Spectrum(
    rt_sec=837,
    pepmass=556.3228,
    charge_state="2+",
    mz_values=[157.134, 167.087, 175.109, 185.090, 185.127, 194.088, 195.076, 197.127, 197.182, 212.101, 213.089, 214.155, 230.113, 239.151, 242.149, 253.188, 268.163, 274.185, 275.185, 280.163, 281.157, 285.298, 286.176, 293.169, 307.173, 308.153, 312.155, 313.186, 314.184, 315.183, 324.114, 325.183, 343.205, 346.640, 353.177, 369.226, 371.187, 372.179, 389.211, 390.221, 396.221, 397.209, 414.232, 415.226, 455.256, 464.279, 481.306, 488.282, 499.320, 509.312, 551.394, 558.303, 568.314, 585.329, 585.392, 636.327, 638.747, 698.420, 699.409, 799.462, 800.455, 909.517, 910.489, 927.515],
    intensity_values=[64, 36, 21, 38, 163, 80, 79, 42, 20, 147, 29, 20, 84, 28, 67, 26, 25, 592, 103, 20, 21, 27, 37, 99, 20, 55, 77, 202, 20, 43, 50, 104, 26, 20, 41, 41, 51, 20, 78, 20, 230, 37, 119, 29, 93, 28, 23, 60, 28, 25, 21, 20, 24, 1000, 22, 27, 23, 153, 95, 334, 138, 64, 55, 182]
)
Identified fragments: 274.19 y2 +VR, 389.21 y3 +D, 488.28 y4 +V, 585.33 y5 +P, 293.17 y5++, 698.42 y6 +L, 799.46 y7 +T, 927.52 y8 +Q, 185.13 b2 +AL, 313.19 b3 +Q, 414.23 b4 +T, 909.52 y8-H2O, 910.49 y8-NH3, 455.26 y8-H2O++, 396.22 b4-H2O, 397.21 b4-NH3, 157.13 a2, 197.13 int(PV), 212.10 int(QT-H2O), 214.16 int(LQ-CO), 230.11 int(QT), 242.15 int(LQ), 312.16 int(PVD)
Candidate: ALQTLPVDVR 0.99
Modified residues: none; Chemical formula: C49H86N14O15; Calculated monoisotopic mass: 1110.6397 Da; Mass error: -7.8 ppm; Intensity explained: 71%; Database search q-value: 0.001; Order taken from the database: A1-L2, V9-R10

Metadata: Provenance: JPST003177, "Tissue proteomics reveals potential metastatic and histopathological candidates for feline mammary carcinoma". Proteolytic enzyme: trypsin.